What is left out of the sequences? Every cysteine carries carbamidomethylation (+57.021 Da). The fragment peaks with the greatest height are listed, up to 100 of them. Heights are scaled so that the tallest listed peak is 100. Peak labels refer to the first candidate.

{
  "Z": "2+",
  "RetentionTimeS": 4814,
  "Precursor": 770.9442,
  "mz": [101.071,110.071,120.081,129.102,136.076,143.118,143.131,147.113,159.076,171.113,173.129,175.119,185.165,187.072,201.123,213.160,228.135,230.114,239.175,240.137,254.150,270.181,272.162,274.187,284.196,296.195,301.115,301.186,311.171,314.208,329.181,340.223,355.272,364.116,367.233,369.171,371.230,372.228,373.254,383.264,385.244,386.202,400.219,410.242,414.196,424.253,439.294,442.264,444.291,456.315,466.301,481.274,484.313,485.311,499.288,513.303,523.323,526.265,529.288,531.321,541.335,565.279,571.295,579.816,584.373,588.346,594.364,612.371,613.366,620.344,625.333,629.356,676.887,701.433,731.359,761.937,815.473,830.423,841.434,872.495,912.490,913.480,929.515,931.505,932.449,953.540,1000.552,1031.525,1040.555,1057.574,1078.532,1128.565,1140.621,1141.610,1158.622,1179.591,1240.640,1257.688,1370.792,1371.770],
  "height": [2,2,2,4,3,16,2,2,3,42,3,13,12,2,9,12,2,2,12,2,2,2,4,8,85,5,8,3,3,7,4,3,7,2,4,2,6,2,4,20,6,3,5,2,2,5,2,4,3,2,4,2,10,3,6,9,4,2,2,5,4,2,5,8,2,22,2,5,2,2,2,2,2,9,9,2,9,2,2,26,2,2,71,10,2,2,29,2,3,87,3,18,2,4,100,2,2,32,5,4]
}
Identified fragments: 175.119: y1, 274.187: y2, 373.254: y3, 444.291: y4, 531.321: y5, 588.346: y6, 701.433: y7, 815.473: y8, 872.495: y9, 929.515: y10, 1000.552: y11, 1057.574: y12, 529.288: y12++, 1158.622: y13, 579.816: y13++, 1257.688: y14, 171.113: b2, 284.196: b3, 383.264: b4, 484.313: b5, 541.335: b6, 612.371: b7, 953.540: b11, 912.490: y10-NH3, 1040.555: y12-NH3, 1140.621: y13-H2O, 620.344: y14-H2O++, 676.887: y15-H2O++, 466.301: b5-H2O, 523.323: b6-H2O, 594.364: b7-H2O, 143.118: a2, 355.272: a4, 456.315: a5, 584.373: a7, 761.937: p-H2O++, 159.076: int. TG, 173.129: int. VT-CO, 185.165: int. VI-CO, 201.123: int. VT, 213.160: int. VI, 228.135: int. NL, 230.114: int. TGA, 270.181: int. AVV, 296.195: int. IVT-H2O, 314.208: int. IVT, 329.181: int. VTGA, 371.230: int. IVTG
Proposed peptide: AVIVTGAGGNLGSAVVR, 99%
Modified residues: none; Calculated mass: 1539.8733 Da; Mass error: +0.4 ppm; Matched intensity: 79%; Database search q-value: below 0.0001; Observed mass: 1539.874 Da; Order taken from the database: A1-V2

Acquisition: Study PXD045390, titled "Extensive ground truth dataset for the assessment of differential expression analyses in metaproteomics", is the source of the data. Proteins were digested with trypsin. Instrument used: Orbitrap Exploris 480. Fragmentation used: HCD.